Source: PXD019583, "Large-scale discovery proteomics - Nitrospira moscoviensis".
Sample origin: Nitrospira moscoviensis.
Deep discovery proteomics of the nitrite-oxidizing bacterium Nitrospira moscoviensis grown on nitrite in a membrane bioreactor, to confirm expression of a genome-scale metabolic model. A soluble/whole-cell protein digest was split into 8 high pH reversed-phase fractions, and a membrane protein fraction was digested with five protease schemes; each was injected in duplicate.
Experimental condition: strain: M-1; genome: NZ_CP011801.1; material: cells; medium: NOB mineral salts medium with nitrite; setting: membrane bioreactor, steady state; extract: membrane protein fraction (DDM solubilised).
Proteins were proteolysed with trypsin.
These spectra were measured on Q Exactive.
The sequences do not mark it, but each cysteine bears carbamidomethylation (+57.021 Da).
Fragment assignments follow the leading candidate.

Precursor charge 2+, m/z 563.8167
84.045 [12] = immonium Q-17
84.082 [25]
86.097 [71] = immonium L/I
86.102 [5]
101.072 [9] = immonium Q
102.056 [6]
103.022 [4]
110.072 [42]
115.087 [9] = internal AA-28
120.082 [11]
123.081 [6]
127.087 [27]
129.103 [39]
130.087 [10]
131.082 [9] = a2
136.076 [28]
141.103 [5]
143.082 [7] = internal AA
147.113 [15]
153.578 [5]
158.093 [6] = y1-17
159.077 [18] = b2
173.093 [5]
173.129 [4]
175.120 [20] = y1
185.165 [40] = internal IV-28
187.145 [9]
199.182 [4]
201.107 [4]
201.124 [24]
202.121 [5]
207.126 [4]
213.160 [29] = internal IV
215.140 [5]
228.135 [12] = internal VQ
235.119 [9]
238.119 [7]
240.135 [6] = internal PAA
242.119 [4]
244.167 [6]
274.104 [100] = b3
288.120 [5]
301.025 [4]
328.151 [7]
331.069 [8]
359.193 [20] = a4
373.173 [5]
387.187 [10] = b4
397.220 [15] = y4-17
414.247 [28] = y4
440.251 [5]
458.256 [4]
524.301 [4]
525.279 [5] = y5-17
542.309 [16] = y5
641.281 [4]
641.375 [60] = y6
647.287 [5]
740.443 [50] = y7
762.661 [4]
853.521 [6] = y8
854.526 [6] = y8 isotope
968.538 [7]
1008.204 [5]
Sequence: TGDIVVQPAAR
P(correct): 99%
Mods: none
Chemical formula: C48H83N15O16
Calculated mass: 1125.6142 Da
Backbone bonds with an ion: 7 of 10
Observed mass: 1125.619 Da
Order taken from the database: T1-G2, P8-A10